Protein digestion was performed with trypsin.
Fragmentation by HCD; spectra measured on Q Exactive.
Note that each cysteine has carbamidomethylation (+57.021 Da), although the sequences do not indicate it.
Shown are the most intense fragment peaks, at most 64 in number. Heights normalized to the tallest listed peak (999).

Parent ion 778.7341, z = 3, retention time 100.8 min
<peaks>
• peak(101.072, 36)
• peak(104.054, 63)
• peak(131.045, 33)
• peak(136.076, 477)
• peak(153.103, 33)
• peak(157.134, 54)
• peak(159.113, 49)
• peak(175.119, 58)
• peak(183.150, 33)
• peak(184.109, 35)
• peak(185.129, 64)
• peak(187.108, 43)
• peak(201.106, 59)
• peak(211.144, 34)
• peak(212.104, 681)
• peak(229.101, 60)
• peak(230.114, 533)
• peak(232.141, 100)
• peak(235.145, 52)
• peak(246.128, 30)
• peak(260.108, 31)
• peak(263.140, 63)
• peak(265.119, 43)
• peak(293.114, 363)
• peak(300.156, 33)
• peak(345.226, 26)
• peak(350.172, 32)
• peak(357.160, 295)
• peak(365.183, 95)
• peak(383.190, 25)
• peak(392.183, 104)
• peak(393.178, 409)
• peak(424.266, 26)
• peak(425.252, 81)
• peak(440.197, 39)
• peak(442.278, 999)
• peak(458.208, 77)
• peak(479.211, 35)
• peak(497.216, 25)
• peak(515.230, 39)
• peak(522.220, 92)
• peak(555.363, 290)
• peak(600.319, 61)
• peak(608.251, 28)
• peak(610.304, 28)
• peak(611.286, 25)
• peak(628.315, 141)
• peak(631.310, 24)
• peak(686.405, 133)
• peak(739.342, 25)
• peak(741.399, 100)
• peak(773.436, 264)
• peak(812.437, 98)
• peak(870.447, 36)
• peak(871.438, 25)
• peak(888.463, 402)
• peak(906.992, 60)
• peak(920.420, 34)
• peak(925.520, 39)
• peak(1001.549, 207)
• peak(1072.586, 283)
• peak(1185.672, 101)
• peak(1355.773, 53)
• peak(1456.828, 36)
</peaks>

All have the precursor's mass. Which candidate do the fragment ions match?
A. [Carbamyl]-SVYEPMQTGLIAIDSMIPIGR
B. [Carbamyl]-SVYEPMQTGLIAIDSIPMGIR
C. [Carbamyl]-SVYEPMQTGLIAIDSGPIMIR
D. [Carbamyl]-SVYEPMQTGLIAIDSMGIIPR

[Carbamyl]-SVYEPMQTGLIAIDSMIPIGR, listed as A.

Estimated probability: 90%
Marked peaks: 101.072 -> immonium Q; 104.054 -> immonium M; 131.045 -> b1; 136.076 -> immonium Y; 157.134 -> int. IA-CO; 175.119 -> y1; 183.150 -> int. IP-CO; 185.129 -> int. IA; 201.106 -> int. PM-CO; 211.144 -> int. IP; 212.104 -> b2-H2O; 229.101 -> int. PM; 230.114 -> b2; 232.141 -> y2; 235.145 -> int. VY-CO; 260.108 -> int. MQ; 263.140 -> int. VY; 265.119 -> int. YE-CO; 293.114 -> int. YE; 300.156 -> int. AID; 345.226 -> y3; 357.160 -> int. PMQ; 365.183 -> a3; 392.183 -> int. VYE; 393.178 -> b3; 424.266 -> y4-H2O; 425.252 -> y4-NH3; 442.278 -> y4; 458.208 -> int. PMQT; 515.230 -> int. PMQTG; 522.220 -> b4; 555.363 -> y5; 628.315 -> int. PMQTGL; 686.405 -> y6; 773.436 -> y7; 870.447 -> y8-H2O; 871.438 -> y8-NH3; 888.463 -> y8; 906.992 -> y17^2; 1001.549 -> y9; 1072.586 -> y10; 1185.672 -> y11; 1355.773 -> y13; 1456.828 -> y14